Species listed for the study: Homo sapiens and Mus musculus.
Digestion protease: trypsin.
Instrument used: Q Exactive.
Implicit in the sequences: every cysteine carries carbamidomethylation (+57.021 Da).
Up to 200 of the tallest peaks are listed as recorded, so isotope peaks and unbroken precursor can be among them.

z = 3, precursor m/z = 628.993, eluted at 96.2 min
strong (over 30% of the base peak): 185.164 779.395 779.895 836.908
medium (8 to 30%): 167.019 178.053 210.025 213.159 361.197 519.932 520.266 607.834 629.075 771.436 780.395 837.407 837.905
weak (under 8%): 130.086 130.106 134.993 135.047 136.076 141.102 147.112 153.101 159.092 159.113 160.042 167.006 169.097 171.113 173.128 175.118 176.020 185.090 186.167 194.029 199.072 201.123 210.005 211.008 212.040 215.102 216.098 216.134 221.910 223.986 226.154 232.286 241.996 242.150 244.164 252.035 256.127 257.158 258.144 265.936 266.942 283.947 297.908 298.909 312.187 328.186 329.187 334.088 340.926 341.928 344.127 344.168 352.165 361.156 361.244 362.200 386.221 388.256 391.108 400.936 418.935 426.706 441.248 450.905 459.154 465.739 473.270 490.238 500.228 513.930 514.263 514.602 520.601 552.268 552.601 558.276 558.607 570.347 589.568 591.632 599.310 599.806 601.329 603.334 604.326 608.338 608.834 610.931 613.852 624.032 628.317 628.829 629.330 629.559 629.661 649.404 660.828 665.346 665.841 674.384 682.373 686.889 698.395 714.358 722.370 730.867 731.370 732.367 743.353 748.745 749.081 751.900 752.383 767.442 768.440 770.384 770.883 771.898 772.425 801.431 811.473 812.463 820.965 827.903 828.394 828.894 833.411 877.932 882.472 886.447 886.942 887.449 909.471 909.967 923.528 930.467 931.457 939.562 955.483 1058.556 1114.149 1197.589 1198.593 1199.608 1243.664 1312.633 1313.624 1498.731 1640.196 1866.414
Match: LVDPMDRKPTEIEWR (99%)
Mods: none
Elemental formula: C83H133N23O25S
Share of listed intensity explained: 66%
Cleavages seen: 12 of 14
Species: Homo sapiens
Neutral mass: 1883.957 Da
Order not shown by the fragments: T10-I12
Peak annotations:
159.092	immonium W
175.118	y1
185.164	a2
186.167	a2 M+1
213.159	b2
215.102	internal VD
226.154	internal KP
328.186	b3
329.187	b3 M+1
344.127	internal DPM
344.168	y2-NH3
361.197	y2
362.200	y2 M+1
459.154	internal DPMD
465.739	y7++
490.238	y3
500.228	internal PMDR
519.932	y12+++
520.266	y12+++ M+1
520.601	y12+++ M+2
558.276	y13+++
558.607	y13+++ M+1
607.834	y9++
608.338	y9++ M+1
608.834	y9++ M+2
665.346	y10++
665.841	y10++ M+1
714.358	y5-H2O
730.867	y11++
731.370	y11++ M+1
770.384	y12-H2O++
770.883	y12-NH3++
779.395	y12++
779.895	y12++ M+1
780.395	y12++ M+2
827.903	y13-H2O++
828.394	y13-NH3++
828.894	y13-NH3++ M+1
833.411	y6
836.908	y13++
837.407	y13++ M+1
837.905	y13++ M+2
877.932	y14-NH3++
886.447	y14++
886.942	y14++ M+1
887.449	y14++ M+2
930.467	y7
1058.556	y8